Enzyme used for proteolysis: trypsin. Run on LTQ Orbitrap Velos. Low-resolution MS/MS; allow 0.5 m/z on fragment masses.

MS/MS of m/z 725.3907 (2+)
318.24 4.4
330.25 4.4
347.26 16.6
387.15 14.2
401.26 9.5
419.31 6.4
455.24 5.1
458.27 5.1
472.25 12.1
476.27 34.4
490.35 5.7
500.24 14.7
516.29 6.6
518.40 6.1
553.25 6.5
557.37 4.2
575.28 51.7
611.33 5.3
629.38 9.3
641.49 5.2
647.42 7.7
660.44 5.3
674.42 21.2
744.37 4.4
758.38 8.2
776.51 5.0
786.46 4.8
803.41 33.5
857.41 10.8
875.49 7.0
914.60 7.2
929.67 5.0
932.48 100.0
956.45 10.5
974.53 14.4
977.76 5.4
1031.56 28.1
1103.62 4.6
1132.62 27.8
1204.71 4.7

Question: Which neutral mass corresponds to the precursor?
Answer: Applying (m/z − 1.00728) × 2 yields 1448.767 Da.

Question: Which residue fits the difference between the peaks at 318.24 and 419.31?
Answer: Spacing 101.07 -> threonine (T), residue mass 101.05.

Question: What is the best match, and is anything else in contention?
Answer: FGITVEEVVETAR (confidence 99%)

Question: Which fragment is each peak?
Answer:
ion	m/z
b3	318.24
y3-NH3	330.25
y3	347.26
b4-H2O	401.26
b4	419.31
y4-H2O	458.27
y4	476.27
a5	490.35
b5-H2O	500.24
y9^2	516.29
b5	518.40
y5-H2O	557.37
y5	575.28
b6-H2O	629.38
b6	647.42
y6	674.42
b7-H2O	758.38
b7	776.51
y7-NH3	786.46
y7	803.41
b8-H2O	857.41
b8	875.49
y8-H2O	914.60
y8	932.48
b9-H2O	956.45
b9	974.53
y9	1031.56
b10	1103.62
y10	1132.62
b11	1204.71

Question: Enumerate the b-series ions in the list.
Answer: b3, b4, b5, b6, b7, b8, b9, b10 and b11.

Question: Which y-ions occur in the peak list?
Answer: y3, y4, y5, y6, y7, y8, y9 and y10.

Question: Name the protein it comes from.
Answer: Transketolase (CGC21_16655, A0A3S5H7D7), residues 638 to 650; the same sequence is also encoded elsewhere (other genes: 2).

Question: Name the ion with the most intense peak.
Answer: That's y8 at m/z 932.48, in other words the last 8 residues (EEVVETAR), charge 1+.